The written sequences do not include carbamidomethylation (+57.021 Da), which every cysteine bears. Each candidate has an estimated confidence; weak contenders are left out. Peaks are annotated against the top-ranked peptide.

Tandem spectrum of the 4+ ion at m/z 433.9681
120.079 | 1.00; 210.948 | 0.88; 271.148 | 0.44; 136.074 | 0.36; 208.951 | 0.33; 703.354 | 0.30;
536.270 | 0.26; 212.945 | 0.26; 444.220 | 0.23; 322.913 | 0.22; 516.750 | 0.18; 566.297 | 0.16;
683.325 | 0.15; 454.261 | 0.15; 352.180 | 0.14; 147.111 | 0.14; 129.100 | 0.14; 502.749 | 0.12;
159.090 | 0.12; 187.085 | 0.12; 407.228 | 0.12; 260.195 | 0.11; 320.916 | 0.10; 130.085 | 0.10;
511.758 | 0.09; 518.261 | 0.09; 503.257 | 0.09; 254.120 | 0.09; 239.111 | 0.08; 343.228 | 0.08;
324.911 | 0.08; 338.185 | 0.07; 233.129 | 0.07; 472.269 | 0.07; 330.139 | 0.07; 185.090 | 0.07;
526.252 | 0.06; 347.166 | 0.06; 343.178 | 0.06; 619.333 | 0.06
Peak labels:
147.11  y1 +K
260.20  y2 +I
407.23  y3 +M(+15.99)
536.27  y4 +E
683.33  y11 2+
526.25  y13 3+ +NP
271.15  b2 +RN
233.13  b4 2+ +PP
566.30  b5 +T
703.35  b6 +H
352.18  b6 2+
444.22  b8 2+ +PS
129.10  y1-H2O
130.09  y1-NH3
343.23  y3-CH4SO
472.27  y4-CH4SO
518.26  y4-H2O
619.33  y5-CH4SO
254.12  b2-NH3
343.18  b6-H2O 2+
516.75  b9-H2O 2+
185.09  internal-PS
239.11  internal-TH
120.08  Imm-F
136.07  Imm-Y
Proposed sequence: RNPPTHPSYFEM(+15.99)IK - 99%
Modified residues: oxidation on M12
Elemental formula: C78H117N21O22S
Explained intensity: 62%
Measured neutral mass: 1731.843 Da

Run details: Sample details: organism: Nicotiana benthamiana. Digest: trypsin. Instrument: Orbitrap Exploris 480 (fragmentation by HCD).